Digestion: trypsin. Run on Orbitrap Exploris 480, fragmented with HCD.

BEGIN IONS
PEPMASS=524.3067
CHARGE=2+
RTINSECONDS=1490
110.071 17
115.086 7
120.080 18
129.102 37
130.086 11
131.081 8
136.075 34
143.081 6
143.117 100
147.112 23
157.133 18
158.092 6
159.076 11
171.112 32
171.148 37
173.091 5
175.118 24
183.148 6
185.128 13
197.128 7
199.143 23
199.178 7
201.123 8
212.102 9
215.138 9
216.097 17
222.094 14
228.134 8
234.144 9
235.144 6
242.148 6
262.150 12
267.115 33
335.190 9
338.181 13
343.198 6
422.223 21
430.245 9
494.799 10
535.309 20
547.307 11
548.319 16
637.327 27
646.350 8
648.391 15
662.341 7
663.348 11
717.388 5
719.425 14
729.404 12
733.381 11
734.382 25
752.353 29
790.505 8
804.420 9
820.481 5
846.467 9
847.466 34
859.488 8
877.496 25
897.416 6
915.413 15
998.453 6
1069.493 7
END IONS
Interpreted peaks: y1 (147.11); y2 (234.14); y3 (335.19); y4 (422.22); y5 (535.31); y6 (648.39); y7 (719.43); y8 (820.48); y9 (877.50); b2 (171.11); b3 (228.13); y1-H2O (129.10); y1-NH3 (130.09); y9-H2O (859.49); y9-H2O++ (430.25); a2 (143.12); internal LGTA (343.20)
Putative IDs:
1) GLGTAIISTSK, probability 0.99
Mods: none
Chemical formula: C45H82N12O16
Monoisotopic mass: 1046.5972 Da
Backbone bonds with an ion: 9 of 10
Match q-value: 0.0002
Looks chimeric with: GALSAVVADSR (2+), giving y1 (175.12); b3 (242.15); y2 (262.15); y6 (646.35); y7 (717.39); y8 (804.42)